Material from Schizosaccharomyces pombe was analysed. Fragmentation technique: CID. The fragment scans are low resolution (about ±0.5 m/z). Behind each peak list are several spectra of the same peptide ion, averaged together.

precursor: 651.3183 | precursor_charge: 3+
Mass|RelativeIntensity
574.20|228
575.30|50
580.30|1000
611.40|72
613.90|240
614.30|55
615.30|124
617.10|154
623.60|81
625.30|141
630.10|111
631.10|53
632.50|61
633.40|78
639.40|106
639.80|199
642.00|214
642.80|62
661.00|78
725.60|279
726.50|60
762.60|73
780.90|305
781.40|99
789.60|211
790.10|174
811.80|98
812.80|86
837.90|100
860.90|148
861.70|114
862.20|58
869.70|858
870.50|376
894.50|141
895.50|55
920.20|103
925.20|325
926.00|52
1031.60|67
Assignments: 894.50: y7, 1031.60: y8, 625.30: y10^2, 661.00: y11^2, 725.60: y12^2, 789.60: y13^2, 869.70: y14^2, 580.30: y14^3, 920.20: y15^2, 613.90: y15^3, 614.30: b5-H2O, 615.30: b5-NH3, 837.90: b14-H2O^2, 895.50: y7 isotope
Ranked matches:
1. LTC(cam)QEAM(ox)AHPYFQVLK, almost certain
Molecular formula: C87H134N22O25S2; Intensity explained: 50%; Backbone bonds with an ion: 8 of 15; Protein: Casein kinase II subunit alpha (cka1, P40231); Order not shown by the fragments: M7-A8, P10-K16